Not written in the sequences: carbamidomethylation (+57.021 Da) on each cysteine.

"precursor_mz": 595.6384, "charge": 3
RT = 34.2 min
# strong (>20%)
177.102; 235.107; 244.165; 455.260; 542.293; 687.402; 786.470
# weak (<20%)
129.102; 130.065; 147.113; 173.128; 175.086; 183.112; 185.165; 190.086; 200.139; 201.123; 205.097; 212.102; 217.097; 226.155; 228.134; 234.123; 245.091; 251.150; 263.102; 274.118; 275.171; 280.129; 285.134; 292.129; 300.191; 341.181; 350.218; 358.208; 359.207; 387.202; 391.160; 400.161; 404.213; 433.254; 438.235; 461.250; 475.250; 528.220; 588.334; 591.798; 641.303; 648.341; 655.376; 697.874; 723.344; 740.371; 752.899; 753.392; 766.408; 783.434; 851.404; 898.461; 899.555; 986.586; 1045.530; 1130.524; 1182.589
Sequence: DFQVLHFDQISPNPK
Confidence: very strong
Modifications: none
Formula: C82H121N21O24
Calculated mass: 1783.8893 Da
Precursor mass error: +2.3 ppm
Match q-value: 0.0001
Source protein: NADPH-dependent butanol dehydrogenase (COPRO5265_1050, B5Y9C1)
Residues: 55-69
Neutral mass: 1783.893 Da
Peaks accounted for: a2 = 235.107 | y2 = 244.165 | y5 = 542.293 | y4 = 455.260 | y10++ = 591.798 | y9 = 1045.530 | b2 = 263.102 | internal LH = 251.150 | y13-NH3++ = 753.392 | internal IS-CO = 173.128 | b3 = 391.160 | y8 = 898.461 | y2-H2O = 226.155 | y6 = 655.376 | b6 = 740.371 | y1-H2O = 129.102 | internal VLH = 350.218 | internal IS = 201.123 | internal PN = 212.102 | y1 = 147.113 | y4++ = 228.134 | y4-NH3 = 438.235 | y13-H2O++ = 752.899 | y10 = 1182.589 | y7 = 783.434 | internal HF = 285.134 | y12++ = 697.874 | b6-NH3 = 723.344 | y3-NH3 = 341.181 | internal IS-H2O = 183.112 | y3 = 358.208 | y11++ = 648.341 | y7-NH3 = 766.408 | b9 = 1130.524 | b2-H2O = 245.091 | internal HFD = 400.161 | internal HFDQ = 528.220
Likely interfering peptide: GFSIVVIAEGAK (2+, m/z 595.84): b2 = 205.097 | y3 = 275.171 | b3 = 292.129 | y4 = 404.213 | y5 = 475.250 | y6 = 588.334 | y7 = 687.402 | y8 = 786.470 | y9 = 899.555 | y10 = 986.586

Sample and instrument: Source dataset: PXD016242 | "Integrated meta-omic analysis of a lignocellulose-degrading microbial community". The digest was prepared with trypsin. The peptide ions were fragmented by HCD; the mass spectrometer was Q Exactive.